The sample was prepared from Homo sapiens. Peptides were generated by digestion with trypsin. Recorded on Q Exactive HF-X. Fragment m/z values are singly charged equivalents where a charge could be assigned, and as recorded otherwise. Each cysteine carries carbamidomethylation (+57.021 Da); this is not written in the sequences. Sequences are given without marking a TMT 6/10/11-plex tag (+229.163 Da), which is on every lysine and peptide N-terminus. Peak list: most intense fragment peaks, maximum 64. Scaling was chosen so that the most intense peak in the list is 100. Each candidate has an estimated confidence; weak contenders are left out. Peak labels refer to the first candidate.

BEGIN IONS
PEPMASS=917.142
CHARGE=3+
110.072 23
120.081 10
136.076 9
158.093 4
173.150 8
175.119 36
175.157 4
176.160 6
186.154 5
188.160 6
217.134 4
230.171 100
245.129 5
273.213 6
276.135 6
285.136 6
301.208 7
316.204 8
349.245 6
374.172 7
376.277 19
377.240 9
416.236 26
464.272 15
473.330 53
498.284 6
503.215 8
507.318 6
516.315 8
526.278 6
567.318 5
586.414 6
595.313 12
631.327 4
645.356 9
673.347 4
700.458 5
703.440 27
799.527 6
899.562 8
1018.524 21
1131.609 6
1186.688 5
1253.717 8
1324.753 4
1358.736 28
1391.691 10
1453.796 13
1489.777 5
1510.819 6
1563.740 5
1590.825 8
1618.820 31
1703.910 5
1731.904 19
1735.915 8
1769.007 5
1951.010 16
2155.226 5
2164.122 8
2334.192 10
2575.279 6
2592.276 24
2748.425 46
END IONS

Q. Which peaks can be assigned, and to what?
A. y1 +R 175.12 | y4 +VLE 516.32 | y5 +E 645.36 | y8 +PFE 1018.52 | y9 +I 1131.61 | y11 +ME 1391.69 | y13 +GD 1563.74 | y19 2334.19 | b1 +A 301.21 | b2 +D 416.24 | b5 +GTG 631.33 | b8 +PTK 1186.69 | b10 +GD 1358.74 | b11 +M 1489.78 | b12 +E 1618.82 | b13 +I 1731.90 | y1-NH3 158.09 | a1 273.21 | a12 1590.83 | a13 1703.91 | int(PFE) 374.17 | int(PFEE) 503.22 | immonium F 120.08 | tag ion 230.17

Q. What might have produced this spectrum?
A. ADGTGPTKGDMEIPFEEVLER (prob. 0.99)

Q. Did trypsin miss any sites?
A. 1: after K8.

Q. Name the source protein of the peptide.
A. Wolframin (WFS1, O76024), residues 74 to 94.